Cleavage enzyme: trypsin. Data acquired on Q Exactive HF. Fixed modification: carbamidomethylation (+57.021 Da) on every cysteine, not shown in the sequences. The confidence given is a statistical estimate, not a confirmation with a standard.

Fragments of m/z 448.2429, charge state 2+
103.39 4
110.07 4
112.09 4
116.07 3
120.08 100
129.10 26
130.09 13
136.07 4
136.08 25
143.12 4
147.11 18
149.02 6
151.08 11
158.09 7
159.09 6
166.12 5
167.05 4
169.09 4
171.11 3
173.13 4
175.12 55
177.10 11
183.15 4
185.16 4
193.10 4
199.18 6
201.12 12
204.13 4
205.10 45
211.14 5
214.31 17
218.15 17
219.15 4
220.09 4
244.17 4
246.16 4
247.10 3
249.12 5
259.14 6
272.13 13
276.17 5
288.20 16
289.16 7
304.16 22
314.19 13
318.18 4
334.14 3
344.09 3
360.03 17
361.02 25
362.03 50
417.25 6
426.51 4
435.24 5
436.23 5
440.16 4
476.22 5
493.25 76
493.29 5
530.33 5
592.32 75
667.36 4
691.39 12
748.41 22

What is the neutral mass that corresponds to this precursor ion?
Applying (m/z − 1.00728) × 2 yields 894.471 Da.

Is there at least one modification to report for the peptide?
None to report.

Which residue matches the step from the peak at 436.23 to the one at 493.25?
The gap amounts to 57.02; the matching residue is glycine (G) at residue mass 57.02.

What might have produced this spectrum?
* FGVVGFGGR (confident)

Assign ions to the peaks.
120.08 (imm(F)), 493.25 (y5), 592.32 (y6), 175.12 (y1), 205.10 (b2), 748.41 (y8), 304.16 (b3), 272.13 (y3-NH3), 691.39 (y7), 177.10 (a2), 158.09 (y1-NH3), 289.16 (y3), 436.23 (y4), 476.22 (y5-NH3), 276.17 (a3), 112.09 (imm(R-NH3))

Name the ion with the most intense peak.
What appears at m/z 120.08 is imm(F), namely the immonium ion of phenylalanine.

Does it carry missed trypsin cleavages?
Zero missed sites.

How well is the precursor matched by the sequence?
The theoretical m/z is 448.2429, which gives an error of +0.1 ppm.